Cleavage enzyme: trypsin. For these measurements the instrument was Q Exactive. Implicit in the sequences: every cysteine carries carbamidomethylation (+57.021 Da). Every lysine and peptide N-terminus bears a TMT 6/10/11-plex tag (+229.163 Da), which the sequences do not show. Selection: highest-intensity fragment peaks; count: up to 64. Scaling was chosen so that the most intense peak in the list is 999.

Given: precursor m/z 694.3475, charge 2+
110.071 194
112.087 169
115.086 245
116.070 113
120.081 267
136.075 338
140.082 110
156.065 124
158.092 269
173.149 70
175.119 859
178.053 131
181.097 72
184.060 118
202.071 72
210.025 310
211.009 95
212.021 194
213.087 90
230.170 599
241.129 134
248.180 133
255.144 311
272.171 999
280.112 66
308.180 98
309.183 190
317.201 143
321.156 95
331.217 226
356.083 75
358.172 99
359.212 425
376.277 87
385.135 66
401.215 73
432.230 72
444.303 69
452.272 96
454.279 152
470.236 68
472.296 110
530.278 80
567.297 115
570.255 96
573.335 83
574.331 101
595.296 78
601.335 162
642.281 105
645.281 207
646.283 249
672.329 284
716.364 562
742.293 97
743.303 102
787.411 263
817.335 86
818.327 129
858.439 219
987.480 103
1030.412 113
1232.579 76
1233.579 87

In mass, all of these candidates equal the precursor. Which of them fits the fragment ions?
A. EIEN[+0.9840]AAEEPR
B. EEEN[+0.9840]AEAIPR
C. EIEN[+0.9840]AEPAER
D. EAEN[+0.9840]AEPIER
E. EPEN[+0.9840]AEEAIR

It is A, EIEN[+0.9840]AAEEPR. b and y ions that find a matching peak: 10 for A, 3 for B, 7 for C, 2 for D and 2 for E.

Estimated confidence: 99%
Peaks accounted for: immonium R-NH3 at 112.087, y1-NH3 at 158.092, y1 at 175.119, tag ion at 230.170, y2-NH3 at 255.144, y2 at 272.171, a1 at 331.217, b1 at 359.212, y3 at 401.215, a2 at 444.303, b2 at 472.296, b3 at 601.335, y6 at 672.329, b4 at 716.364, b6 at 858.439, b7 at 987.480